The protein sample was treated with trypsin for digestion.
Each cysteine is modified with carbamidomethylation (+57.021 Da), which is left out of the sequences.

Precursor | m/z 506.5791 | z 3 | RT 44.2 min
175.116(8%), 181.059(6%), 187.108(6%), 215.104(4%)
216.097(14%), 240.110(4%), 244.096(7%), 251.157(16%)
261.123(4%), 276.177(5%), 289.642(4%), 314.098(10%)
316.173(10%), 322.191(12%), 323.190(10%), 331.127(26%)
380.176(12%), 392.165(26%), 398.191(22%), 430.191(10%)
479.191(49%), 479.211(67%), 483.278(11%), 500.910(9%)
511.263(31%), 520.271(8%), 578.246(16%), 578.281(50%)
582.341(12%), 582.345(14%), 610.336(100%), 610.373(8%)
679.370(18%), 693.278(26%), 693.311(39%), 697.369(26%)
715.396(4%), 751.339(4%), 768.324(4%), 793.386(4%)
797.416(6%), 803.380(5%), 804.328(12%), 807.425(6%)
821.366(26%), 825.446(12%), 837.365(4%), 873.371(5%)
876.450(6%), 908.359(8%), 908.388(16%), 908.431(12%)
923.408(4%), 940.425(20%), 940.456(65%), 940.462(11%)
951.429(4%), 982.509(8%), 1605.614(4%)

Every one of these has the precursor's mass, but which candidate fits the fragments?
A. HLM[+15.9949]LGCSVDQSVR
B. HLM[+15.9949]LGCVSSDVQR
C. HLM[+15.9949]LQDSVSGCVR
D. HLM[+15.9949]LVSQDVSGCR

Final answer: D, HLM[+15.9949]LVSQDVSGCR. Matched b and y ions stand at 3 for A, 3 for B, 6 for C and 14 for D.

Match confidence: confident
Matched peaks:
  610.336 b5
  479.211 y4
  940.456 b8
  578.281 y5
  693.311 y6
  511.263 b4
  331.127 int(SQD)
  392.165 y3
  697.369 b6
  821.366 y7
  398.191 b3
  679.370 b6-H2O
  908.388 y8
  216.097 int(SQ)
  582.345 a5
  380.176 b3-H2O
  804.328 y7-NH3
  483.278 a4
  500.910 precursor-NH3^3
  520.271 b9^2
  175.116 y1
  244.096 int(QD)
  187.108 int(VS)
  807.425 b7-H2O
  215.104 int(DV)
  289.642 y5^2